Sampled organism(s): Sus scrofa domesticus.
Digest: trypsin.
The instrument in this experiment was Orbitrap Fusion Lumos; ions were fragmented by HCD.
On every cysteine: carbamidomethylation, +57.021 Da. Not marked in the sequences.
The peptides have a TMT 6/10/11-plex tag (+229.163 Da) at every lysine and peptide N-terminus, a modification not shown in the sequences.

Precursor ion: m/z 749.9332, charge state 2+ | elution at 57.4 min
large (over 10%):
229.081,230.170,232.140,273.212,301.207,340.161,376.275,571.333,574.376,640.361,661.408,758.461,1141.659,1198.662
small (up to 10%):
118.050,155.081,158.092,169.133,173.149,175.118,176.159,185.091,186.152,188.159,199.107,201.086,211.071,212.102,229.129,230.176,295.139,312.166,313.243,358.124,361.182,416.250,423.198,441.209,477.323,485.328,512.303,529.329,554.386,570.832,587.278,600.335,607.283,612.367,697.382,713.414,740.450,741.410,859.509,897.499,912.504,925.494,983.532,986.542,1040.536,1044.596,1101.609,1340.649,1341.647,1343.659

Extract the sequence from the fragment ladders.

Taking the precursor at m/z 749.9332 with its charge of 2+, we get a neutral mass of 1497.852 Da.

y ladder (C-terminus first), start = water + proton (19.018):
y1 376.275: +357.257 = K(+229.16)
y2 477.323: +101.048 = T
y3 574.376: +97.053 = P
y4 661.408: +87.032 = S
y5 758.461: +97.053 = P
y6 859.509: +101.048 = T
y8 1044.596: +185.087 = a gap that may be A + N, or G + Q (this step gives no order)
y9 1101.609: +57.013 = G
y10 1198.662: +97.053 = P
Remaining mass between the last y ion and MH+: 300.20 = A with the terminal +229.16

b ladder, read from the N-terminal end, beginning with a proton (1.007):
b1 301.207: +300.200 = A with the terminal +229.16
b? 512.303: +211.096 = a gap that may be N + P (this step gives no order)
b? 640.361: +128.058 = Q
b? 741.410: +101.049 = T
b? 925.494: +184.084 = a gap that may be P + S (this step gives no order)
MH+ - H2O - last b ion: 555.35 = an unread stretch

The complement of y 1044.596 lies 57.03 from b 512.303: G

Match = APGGQTPSPTK, mass (calc.) = 1497.856 Da.

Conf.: 99%
Interpreted peaks: internal-PG (155.08); internal-PS (185.09); internal-TP (199.11); internal-PGG (212.10); intact tag (230.17); a1 (273.21); b1 (301.21); internal-PGGQ (340.16); y1 (376.28); internal-PGGQT (441.21); y2 (477.32); b4 (512.30); y3 (574.38); a5 (612.37); b5 (640.36); y4 (661.41); a6 (713.41); y5-H2O (740.45); b6 (741.41); y5 (758.46); y6 (859.51); a8 (897.50); b8 (925.49); y8 (1044.60); y9 (1101.61); y10 (1198.66)